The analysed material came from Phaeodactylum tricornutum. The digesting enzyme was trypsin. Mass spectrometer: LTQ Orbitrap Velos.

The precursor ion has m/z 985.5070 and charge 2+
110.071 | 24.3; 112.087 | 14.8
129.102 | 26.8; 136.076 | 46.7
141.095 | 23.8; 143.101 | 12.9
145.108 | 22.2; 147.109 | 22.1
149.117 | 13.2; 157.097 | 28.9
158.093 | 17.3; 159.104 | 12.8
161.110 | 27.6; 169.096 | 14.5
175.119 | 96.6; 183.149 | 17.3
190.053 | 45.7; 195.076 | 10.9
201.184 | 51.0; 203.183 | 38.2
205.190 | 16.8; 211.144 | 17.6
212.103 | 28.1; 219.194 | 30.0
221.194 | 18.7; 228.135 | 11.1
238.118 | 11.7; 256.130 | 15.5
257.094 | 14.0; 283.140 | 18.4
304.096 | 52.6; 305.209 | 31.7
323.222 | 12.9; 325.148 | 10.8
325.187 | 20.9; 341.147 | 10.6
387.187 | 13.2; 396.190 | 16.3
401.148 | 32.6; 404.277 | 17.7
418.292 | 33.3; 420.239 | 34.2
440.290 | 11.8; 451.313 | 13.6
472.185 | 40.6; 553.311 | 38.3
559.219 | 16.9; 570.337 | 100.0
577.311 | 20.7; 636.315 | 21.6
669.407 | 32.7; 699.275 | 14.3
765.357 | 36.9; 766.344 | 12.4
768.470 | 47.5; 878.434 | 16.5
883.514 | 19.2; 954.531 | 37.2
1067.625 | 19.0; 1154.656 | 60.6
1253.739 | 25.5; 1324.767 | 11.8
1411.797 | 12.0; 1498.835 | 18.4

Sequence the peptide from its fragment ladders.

The precursor has m/z 985.5070 and charge 2+, which gives a neutral mass of 1968.999 Da.

The y series is read from the C-terminus and starts from water plus a proton (19.018):
y1 175.119: +156.101 = R
y? 570.337: +395.218 = a gap, not read here
y? 669.407: +99.070 = V
y? 768.470: +99.063 = V
y? 883.514: +115.044 = D
y? 1067.625: +184.111 = a gap that fits A + L/I (order open)
y? 1154.656: +87.031 = S
y? 1253.739: +99.083 = V
y? 1324.767: +71.028 = A
y? 1411.797: +87.030 = S
y? 1498.835: +87.038 = S
The gap from the last y ion to the whole peptide (MH+) is 471.17, which corresponds to a gap, not read here

Beginning at a proton (1.007), read the b ions from the N-terminus:
b1 190.053: +189.046 = M(+15.99) with the terminal +42.01
b2 304.096: +114.043 = N
b3 401.148: +97.052 = P
b4 472.185: +71.037 = A
b5 559.219: +87.034 = S

The steps fix [Acetyl]-M[Oxidation]NPASSAVS<184.111>DVV<395.218>R, where a mass stands for residues that they leave open.

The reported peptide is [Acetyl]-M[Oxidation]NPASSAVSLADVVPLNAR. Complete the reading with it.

184.111 Da is LA, whose residues add up to 184.121.
395.218 Da is PLNA, whose residues add up to 395.217.
Its calculated mass is 1968.994 Da, and the precursor gives 1968.999.

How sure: high, 99%
Assigned peaks: Imm-R-NH3 112.087; y1-NH3 158.093; int. PA 169.096; y1 175.119; int. PL-CO 183.149; b1 190.053; int. PL 211.144; int. NP 212.103; int. LN 228.135; int. PAS-H2O 238.118; int. PAS 256.130; int. NPA 283.140; b2 304.096; int. PLN 325.187; int. SLAD 387.187; b3 401.148; b4 472.185; y5-NH3 553.311; b5 559.219; y5 570.337; y6 669.407; b7-H2O 699.275; y7 768.470; y8 883.514; y9 954.531; y10 1067.625; y11 1154.656; y12 1253.739; y13 1324.767; y14 1411.797; y15 1498.835